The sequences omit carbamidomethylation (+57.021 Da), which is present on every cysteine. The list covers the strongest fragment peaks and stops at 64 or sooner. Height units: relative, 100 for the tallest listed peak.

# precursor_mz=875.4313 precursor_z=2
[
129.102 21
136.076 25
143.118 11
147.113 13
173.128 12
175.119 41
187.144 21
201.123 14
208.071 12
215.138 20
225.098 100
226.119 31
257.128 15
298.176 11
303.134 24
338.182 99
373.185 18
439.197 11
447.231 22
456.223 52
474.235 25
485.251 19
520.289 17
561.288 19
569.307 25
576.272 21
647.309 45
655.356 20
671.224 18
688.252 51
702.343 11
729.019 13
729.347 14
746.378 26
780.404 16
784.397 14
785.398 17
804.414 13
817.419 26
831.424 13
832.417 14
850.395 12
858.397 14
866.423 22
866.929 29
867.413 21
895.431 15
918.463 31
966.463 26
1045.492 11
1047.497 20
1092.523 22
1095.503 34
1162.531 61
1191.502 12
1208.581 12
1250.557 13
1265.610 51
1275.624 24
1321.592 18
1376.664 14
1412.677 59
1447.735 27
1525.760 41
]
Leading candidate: SHLFGLEADSNYLQR
Certainty: near certain, 99%
Elemental formula: C77H116N22O25 | Calculated mass: 1748.8482 Da | Precursor error: -0.1 ppm | Intensity explained: 39% | Bonds covered: 9 of 14 | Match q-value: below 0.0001 | Neutral mass: 1748.848 Da | Residues whose order the peaks leave open: S1-H2, S10-Q14
Identified fragments: Imm-Y = 136.076 | y1 = 175.119 | b2 = 225.098 | b3 = 338.182 | b4 = 485.251 | b6 = 655.356 | y6 = 780.404 | b7 = 784.397 | parent-H2O++ = 866.423 | parent-H2O++ M+1 = 866.929 | y7 = 895.431 | y8 = 966.463 | y9 = 1095.503 | y10 = 1208.581 | y11 = 1265.610 | y12 = 1412.677 | y13 = 1525.760

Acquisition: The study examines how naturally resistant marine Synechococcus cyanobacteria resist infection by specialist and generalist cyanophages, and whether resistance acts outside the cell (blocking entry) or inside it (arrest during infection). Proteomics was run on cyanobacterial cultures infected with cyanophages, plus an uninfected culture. The sample: organism: Synechococcus; treatment: cyanophage infection. Proteins were subjected to digestion with trypsin. Note that the data were acquired on Q Exactive with HCD fragmentation.